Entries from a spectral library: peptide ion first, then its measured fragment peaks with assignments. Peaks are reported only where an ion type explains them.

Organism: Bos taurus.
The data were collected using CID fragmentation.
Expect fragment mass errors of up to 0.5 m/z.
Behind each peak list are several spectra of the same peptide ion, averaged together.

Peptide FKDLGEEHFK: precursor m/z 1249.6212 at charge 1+
560.40[978] = y4
561.50[306] = y4 M+1
746.40[894] = y6
747.50[328] = y6 M+1
819.50[1549] = b7
820.50[556] = b7 M+1
859.50[5659] = y7
860.60[1848] = y7 M+1
938.50[1399] = b8-H2O
939.60[793] = b8-H2O M+1
956.50[6260] = b8
957.50[2561] = b8 M+1
974.50[2800] = y8
975.60[1066] = y8 M+1
1075.60[931] = a9
1085.50[1783] = b9-H2O
1086.60[1052] = b9-H2O M+1
1103.50[10000] = b9
1104.70[5483] = b9 M+1
1231.60[7075] = prec-H2O
Confidence: 0.99

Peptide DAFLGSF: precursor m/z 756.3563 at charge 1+
334.20[1631] = b3
405.30[1317] = y4-H2O
423.30[2010] = y4
447.20[2642] = b4
486.30[499] = b5-H2O
504.30[2947] = b5
570.30[1804] = y5
573.30[6265] = b6-H2O
591.30[9507] = b6
738.30[10000] = prec-H2O
Confidence: 0.99

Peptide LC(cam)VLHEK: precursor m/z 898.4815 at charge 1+
413.30[1927] = y3
526.40[1191] = y4
595.40[1498] = a5
623.40[3955] = b5
624.50[475] = b5 M+1
625.50[910] = y5
626.50[123] = y5 M+1
724.50[1324] = a6
734.40[463] = b6-H2O
735.40[177] = b6-H2O M+1
752.40[10000] = b6
753.40[1039] = b6 M+1
785.50[279] = y6
880.50[2350] = prec-H2O
Confidence: 0.99

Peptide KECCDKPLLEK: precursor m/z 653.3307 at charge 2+
240.30[954] = b2-H2O
258.20[1434] = b2
276.20[640] = y2
364.20[600] = y6++
389.40[1335] = y3
525.10[1420] = y9++
562.30[1316] = b5-NH3
579.30[5435] = b5
580.60[8325] = b10++ or y10-H2O++
589.50[10000] = y10++
599.50[3044] = y5
600.50[844] = y5 M+1
644.70[9492] = prec-H2O++
707.40[1899] = b6
708.30[606] = b6 M+1
709.50[706] = y6-H2O
727.50[5610] = y6
728.60[1873] = y6 M+1
842.60[636] = y7
917.40[1322] = b8
945.50[967] = y8
1013.50[832] = b9-NH3
1014.60[456] = b9-NH3 M+1
1030.40[2499] = b9
1031.50[2920] = y9-NH3
1048.60[3442] = y9
1049.60[1785] = y9 M+1
1141.60[780] = b10-H2O
1159.50[3579] = b10
1160.60[1915] = b10 M+1
1177.60[4580] = y10
1178.50[2815] = y10 M+1
Confidence: 0.99

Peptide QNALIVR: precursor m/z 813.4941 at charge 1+
427.30[253] = b4
571.50[231] = y5
795.50[10000] = prec-H2O
Confidence: 0.99